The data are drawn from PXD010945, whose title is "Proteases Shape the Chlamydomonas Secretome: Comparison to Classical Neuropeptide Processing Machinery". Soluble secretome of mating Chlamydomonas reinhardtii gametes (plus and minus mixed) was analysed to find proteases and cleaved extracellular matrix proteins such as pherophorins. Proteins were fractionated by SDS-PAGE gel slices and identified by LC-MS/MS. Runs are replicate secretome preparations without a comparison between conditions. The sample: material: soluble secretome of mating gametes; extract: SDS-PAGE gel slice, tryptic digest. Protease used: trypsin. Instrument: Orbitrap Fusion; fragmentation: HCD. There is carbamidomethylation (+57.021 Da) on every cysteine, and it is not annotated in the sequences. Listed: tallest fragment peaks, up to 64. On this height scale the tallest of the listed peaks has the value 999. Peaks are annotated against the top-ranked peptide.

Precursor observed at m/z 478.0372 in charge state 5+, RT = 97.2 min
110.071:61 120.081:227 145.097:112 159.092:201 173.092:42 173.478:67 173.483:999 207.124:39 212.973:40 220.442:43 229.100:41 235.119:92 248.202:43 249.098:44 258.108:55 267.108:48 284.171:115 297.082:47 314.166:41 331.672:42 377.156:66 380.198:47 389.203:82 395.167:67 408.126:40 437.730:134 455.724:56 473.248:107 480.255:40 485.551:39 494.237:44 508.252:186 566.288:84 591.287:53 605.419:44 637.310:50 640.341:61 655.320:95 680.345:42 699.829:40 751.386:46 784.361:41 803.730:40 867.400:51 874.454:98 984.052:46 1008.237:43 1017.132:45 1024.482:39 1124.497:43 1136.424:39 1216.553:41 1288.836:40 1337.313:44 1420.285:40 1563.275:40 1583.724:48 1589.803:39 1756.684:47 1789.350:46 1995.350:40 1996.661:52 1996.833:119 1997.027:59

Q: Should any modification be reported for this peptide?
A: No, nothing to report.

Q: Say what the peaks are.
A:
imm. F	120.081
imm. W	159.092
b5	508.252
y8++	437.730
y2	284.171
internal TA-CO	145.097
y9++	473.248
y8	874.454
b6	655.320
internal PH	235.119
y10++	566.288
y7++	389.203
b4	395.167
b4-H2O	377.156
y6	640.341
imm. H	110.071
internal AAD	258.108
internal PHAVAD	591.287
b8-H2O	867.400
b6-H2O	637.310
b2	267.108
y7-H2O++	380.198
y14++	751.386
b2-H2O	249.098
b11-H2O	1124.497
y12++	680.345
internal TA	173.092
b7	784.361
a5	480.255
internal PH-CO	207.124

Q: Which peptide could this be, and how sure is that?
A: EHGALFETAADLWAPHAVADHK
Posterior probability: 0.99

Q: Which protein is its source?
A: DJ-1/PfpI domain-containing protein (CHLRE_01g004900v5, A0A2K3E4Y8), residues 183 to 204.

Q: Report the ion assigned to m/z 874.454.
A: That peak, m/z 874.454, is y8: the last 8 residues (PHAVADHK), charge 1+.

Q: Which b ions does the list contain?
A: b2, b4, b5, b6 and b7.